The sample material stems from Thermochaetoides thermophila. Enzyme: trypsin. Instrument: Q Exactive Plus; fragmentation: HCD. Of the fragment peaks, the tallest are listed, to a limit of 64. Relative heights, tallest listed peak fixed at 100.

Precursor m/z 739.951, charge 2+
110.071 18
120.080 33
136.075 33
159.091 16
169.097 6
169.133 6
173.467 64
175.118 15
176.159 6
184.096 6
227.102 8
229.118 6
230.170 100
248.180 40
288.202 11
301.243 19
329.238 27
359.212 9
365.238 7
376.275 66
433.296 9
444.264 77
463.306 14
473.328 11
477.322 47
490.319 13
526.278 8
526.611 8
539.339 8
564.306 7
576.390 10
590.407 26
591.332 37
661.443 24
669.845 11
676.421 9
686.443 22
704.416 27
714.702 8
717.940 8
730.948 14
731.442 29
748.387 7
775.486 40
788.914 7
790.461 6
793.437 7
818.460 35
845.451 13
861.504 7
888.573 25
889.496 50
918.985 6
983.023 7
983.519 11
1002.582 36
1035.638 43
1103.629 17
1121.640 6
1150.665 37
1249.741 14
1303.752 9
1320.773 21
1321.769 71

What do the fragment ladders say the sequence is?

Given a precursor m/z of 739.951 and a charge of 2+, the neutral mass equals 1477.887 Da.

y series, C-terminal end first, starting from the mass of water plus a proton (19.018):
y1 376.275: +357.257 = K(+229.16)
y2 477.322: +101.047 = T
y3 590.407: +113.085 = L/I
y4 661.443: +71.036 = A
y5 775.486: +114.043 = N
y6 888.573: +113.087 = L/I
y7 1035.638: +147.065 = F
y8 1150.665: +115.027 = D
Taking the last y ion from MH+ leaves 328.23 = V with the terminal +229.16

b ions read from the N-terminal end; the starting point is a proton (1.007):
b1 329.238: +328.231 = V with the terminal +229.16
b2 444.264: +115.026 = D
b3 591.332: +147.068 = F
b4 704.416: +113.084 = L/I
b5 818.460: +114.044 = N
b6 889.496: +71.036 = A
b7 1002.582: +113.086 = L/I
b8 1103.629: +101.047 = T
Gap between the last b ion and the whole peptide (MH+, less water): 357.26 = K(+229.16)

The match is the peptide [TMT6plex]-VDFLNAITK[TMT6plex]. Its calculated mass is 1477.891 Da. Note that the steps do not separate L from I.

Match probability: 0.99
Peak assignments:
  376.275 y1
  477.322 y2
  590.407 y3
  661.443 y4
  775.486 y5
  888.573 y6
  1035.638 y7
  1150.665 y8
  329.238 b1
  444.264 b2
  591.332 b3
  704.416 b4
  818.460 b5
  889.496 b6
  1002.582 b7
  1103.629 b8
  301.243 a1
  676.421 a4
  790.461 a5
  861.504 a6
  730.948 p-H2O++
  731.442 p-NH3++
  120.080 imm. F
  230.170 cleaved tag